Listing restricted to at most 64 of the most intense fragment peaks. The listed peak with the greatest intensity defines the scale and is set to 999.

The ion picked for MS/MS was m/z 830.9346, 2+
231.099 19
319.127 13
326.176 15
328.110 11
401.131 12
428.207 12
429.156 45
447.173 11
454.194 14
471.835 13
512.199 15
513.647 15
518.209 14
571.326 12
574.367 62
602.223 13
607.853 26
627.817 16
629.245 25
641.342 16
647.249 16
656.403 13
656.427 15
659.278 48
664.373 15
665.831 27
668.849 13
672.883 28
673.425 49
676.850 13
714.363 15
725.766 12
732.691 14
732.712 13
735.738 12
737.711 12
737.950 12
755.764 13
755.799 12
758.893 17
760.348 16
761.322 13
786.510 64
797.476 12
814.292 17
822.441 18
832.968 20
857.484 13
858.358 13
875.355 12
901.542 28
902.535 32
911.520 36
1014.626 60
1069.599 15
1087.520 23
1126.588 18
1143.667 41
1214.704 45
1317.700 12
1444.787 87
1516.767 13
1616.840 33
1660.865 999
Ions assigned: 574.367 [y5] | 673.425 [y6 +V] | 786.510 [y7 +L] | 901.542 [y8 +D] | 1014.626 [y9 +L] | 1143.667 [y10 +E] | 1214.704 [y11 +A] | 607.853 [y11^2] | 1444.787 [y13 +TE] | 447.173 [b4] | 518.209 [b5 +A] | 647.249 [b6 +E] | 760.348 [b7 +L] | 875.355 [b8 +D] | 1087.520 [b10 +LV] | 665.831 [b12^2 +SR] | 656.403 [y6-NH3] | 429.156 [b4-H2O] | 629.245 [b6-H2O] | 822.441 [p-NH3^2] | 1660.865 [p]
Best match: TDTEAELDLVSRLAK
Probability: 0.99
Modifications: none | Formula: C70H121N19O27 | Bonds covered: 9 of 14 | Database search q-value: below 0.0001 | Taxon: Bos taurus | Neutral mass: 1659.855 Da

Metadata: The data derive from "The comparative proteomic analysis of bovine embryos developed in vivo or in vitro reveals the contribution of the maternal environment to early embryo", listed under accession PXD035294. Source organism: Bos taurus. Sample conditions: material: pool of 4 embryos; time: 8-12 cell stage. The peptides result from digestion with trypsin. What were the spectra measured on? timsTOF.